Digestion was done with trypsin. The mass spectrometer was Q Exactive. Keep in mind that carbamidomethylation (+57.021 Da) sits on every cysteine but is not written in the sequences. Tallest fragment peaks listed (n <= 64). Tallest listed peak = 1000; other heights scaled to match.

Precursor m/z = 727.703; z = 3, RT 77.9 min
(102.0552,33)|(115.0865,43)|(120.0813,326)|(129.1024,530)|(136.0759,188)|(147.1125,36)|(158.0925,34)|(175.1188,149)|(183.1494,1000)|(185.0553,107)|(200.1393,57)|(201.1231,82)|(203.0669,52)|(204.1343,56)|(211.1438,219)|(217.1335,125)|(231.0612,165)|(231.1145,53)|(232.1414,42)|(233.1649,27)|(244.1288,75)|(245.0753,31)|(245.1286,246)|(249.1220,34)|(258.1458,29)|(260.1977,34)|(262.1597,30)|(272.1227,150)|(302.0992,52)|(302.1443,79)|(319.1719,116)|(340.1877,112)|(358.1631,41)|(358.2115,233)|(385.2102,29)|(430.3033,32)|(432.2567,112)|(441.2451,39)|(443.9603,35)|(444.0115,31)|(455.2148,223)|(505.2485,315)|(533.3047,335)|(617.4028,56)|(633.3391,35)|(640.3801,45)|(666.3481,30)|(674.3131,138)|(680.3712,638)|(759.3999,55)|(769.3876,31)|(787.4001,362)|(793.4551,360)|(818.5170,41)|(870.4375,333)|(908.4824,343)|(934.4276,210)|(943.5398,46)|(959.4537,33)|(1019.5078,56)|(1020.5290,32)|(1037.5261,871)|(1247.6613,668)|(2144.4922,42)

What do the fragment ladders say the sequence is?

The 3+ precursor at m/z 727.703 corresponds to a neutral mass of 2180.087 Da.

Beginning at water plus a proton (19.018), read the y ions from the C-terminus:
y1 175.1188: +156.1010 = R
y2 232.1414: +57.0226 = G
y3 319.1719: +87.0305 = S
y4 432.2567: +113.0848 = L/I
y5 533.3047: +101.0480 = T
y6 680.3712: +147.0665 = F
y7 793.4551: +113.0839 = L/I
y8 908.4824: +115.0273 = D
y9 1037.5261: +129.0437 = E
y11 1247.6613: +210.1352 = a gap, perhaps L/I + P
Spacing between the final y ion and MH+: 933.43 = unidentified residues

b series, reading in from the N-terminus, initial value a proton (1.007):
b2 231.0612: +230.0539 = tentatively D + D
b3 302.0992: +71.0380 = A
b? 674.3131: +372.2139 = unidentified residues
b? 787.4001: +113.0870 = L/I
b? 934.4276: +147.0275 = M(+15.99)

From these steps alone: <gap 230.0539>A<gap 372.2139>LM(ox)<gap 210.1352>EDLFTLSGR. Mass does not tell L from I, so L stands for either.

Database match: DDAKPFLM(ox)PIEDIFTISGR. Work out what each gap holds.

DD accounts for the 230.0539 gap (calc. 230.054).
KPF accounts for the 372.2139 gap (calc. 372.216).
PI accounts for the 210.1352 gap (calc. 210.137).
Total: 2180.082 Da calculated, 2180.087 Da from the precursor.

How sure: 0.98
Fragment matches:
175.1188 → y1
232.1414 → y2
319.1719 → y3
432.2567 → y4
533.3047 → y5
680.3712 → y6
793.4551 → y7
908.4824 → y8
1037.5261 → y9
1247.6613 → y11
231.0612 → b2
302.0992 → b3
674.3131 → b6
787.4001 → b7
934.4276 → b8
158.0925 → y1-NH3
302.1443 → y3-NH3
1019.5078 → y9-H2O
769.3876 → b7-H2O
870.4375 → b8-CH4SO
203.0669 → a2
759.3999 → a7
183.1494 → int PI-CO
200.1393 → int AK
201.1231 → int IS
211.1438 → int PI
217.1335 → int PF-CO
231.1145 → int FT-H2O
245.0753 → int ED
245.1286 → int PF
249.1220 → int FT
258.1458 → int ISG
340.1877 → int PIE
358.1631 → int IED
358.2115 → int PFL
455.2148 → int PIED
505.2485 → int PFLM(ox)
102.0552 → immonium E
120.0813 → immonium F